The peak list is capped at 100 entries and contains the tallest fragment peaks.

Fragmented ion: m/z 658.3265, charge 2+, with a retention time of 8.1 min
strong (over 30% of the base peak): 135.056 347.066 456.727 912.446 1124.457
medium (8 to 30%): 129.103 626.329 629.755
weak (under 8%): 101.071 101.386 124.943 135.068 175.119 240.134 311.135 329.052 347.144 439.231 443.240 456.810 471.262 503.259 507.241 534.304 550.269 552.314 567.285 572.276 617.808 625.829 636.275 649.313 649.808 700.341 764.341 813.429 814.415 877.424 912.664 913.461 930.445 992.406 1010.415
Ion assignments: 175.119 y_1 +R, 507.241 y_4 +NM(+15.99)A, 636.275 y_5 +E, 764.341 y_6 +Q, 877.424 y_7 +L, 503.259 y_8²⁺ +K, 567.285 y_9²⁺ +Q, 311.135 b_3 +(-17.03)-QAQ, 439.231 b_4 +K, 552.314 b_5 +L, 443.240 y_4-CH4SO, 572.276 y_5-CH4SO, 700.341 y_6-CH4SO, 471.262 y_8-CH4SO²⁺, 534.304 b_5-H2O, 626.329 p-CH4SO²⁺, 649.313 p-H2O²⁺, 649.808 p-NH3²⁺, 101.071 Imm-Q
Candidates:
1) (-17.03)-QAQKLQENM(+15.99)AR | probable
Error: +2.6 ppm
Observed mass: 1314.638 Da
Stretches of unproven order: Q1-A2, N8-A10

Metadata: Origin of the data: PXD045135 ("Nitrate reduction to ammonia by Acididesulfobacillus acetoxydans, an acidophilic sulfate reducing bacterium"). The material is from Acididesulfobacillus acetoxydans. Conditions of this sample: strain: DSM 29876; material: cells; medium: anoxic basal medium with glycerol and yeast extract; time: mid-exponential phase; treatment: sulfate as electron acceptor (20 mM sulfate). Peptides were produced with trypsin as the protease. Instrument and fragmentation method: Orbitrap Exploris 480, HCD.